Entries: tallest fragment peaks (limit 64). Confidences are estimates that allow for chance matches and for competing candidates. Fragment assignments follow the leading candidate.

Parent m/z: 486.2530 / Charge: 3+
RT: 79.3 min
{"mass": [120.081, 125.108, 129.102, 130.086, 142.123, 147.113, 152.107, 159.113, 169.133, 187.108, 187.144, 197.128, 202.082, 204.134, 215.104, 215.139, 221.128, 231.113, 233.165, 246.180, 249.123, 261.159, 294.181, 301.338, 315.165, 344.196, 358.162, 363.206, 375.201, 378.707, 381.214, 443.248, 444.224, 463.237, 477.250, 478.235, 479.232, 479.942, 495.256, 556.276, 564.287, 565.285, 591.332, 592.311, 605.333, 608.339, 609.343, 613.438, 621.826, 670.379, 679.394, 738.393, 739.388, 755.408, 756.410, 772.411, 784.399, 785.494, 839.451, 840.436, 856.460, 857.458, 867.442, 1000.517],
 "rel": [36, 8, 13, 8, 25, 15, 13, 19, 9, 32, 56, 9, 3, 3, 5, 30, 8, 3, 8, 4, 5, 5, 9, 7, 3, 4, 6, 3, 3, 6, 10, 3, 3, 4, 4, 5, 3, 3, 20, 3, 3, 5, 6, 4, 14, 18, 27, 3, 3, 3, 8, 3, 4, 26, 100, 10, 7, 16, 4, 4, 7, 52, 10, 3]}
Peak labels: 147.113 = y1, 204.134 = y2, 772.411 = y6, 443.248 = y7^2+, 1000.517 = y8, 565.285 = y9^2+, 621.826 = y10^2+, 215.104 = b2, 129.102 = y1-18, 130.086 = y1-17, 315.165 = y3-18, 556.276 = y9-18^2+, 187.108 = a2
Peptide call: DVLEDIPRWEGK
ID confidence: fairly confident
Molecular formula: C65H101N17O21
Matched intensity: 14%
Bond coverage: 7 of 11
Measured neutral mass: 1455.737 Da
Apparently also in the isolation window: LTFLNSFK [z=2] - 215.139 = b2, 294.181 = y2, 381.214 = y3, 495.256 = y4, 608.339 = y5, 755.408 = y6, 856.460 = y7

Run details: Organism of origin: Mus musculus. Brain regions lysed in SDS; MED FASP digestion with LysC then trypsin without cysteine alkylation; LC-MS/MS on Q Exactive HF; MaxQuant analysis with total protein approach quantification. The sample: strain: C57BL/10J; extract: SDS lysate, MED FASP LysC and trypsin digest. The digesting enzyme was trypsin. Acquired on Q Exactive HF with HCD.